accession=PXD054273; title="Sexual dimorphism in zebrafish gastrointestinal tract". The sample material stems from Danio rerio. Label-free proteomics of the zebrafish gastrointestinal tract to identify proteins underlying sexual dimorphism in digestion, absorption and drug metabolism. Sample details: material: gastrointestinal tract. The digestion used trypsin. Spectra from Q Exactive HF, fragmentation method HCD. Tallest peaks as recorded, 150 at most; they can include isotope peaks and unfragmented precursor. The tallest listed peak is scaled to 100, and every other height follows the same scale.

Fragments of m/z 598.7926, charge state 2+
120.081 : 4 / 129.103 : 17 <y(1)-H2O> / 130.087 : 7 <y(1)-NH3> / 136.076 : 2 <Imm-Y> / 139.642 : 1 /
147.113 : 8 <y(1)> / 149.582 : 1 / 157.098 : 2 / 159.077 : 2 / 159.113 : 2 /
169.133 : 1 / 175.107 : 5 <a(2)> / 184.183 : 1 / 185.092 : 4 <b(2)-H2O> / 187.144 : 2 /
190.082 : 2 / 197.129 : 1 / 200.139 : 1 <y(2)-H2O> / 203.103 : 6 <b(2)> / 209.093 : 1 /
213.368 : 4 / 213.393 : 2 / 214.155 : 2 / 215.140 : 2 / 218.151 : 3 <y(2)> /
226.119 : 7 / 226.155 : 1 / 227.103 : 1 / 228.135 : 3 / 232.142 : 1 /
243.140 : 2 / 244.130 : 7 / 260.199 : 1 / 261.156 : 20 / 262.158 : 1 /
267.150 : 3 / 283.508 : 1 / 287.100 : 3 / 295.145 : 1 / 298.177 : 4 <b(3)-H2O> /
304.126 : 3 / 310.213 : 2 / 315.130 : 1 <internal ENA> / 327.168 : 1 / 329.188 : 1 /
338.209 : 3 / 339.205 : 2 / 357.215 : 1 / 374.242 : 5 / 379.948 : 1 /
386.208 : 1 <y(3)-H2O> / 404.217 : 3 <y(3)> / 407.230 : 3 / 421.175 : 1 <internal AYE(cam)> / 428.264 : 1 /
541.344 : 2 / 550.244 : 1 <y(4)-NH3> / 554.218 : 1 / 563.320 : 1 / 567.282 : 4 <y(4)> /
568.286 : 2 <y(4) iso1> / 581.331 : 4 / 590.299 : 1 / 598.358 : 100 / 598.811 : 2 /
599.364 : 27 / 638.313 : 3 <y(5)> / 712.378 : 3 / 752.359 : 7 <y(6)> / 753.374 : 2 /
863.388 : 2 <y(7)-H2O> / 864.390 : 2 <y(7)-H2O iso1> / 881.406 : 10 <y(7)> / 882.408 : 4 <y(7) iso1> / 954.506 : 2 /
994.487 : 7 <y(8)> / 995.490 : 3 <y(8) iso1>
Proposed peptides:
1. TTIENAYE(cam)AK (prob. 0.90)
Elemental formula: C51H81N13O20; Monoisotopic mass: 1195.5721 Da; Bond coverage: 8 of 9; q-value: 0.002; Protein: chitinase (chia.1, Q7ZVF1); Protein positions: 190-199; Observed mass: 1195.571 Da; Residues the ladder does not order: none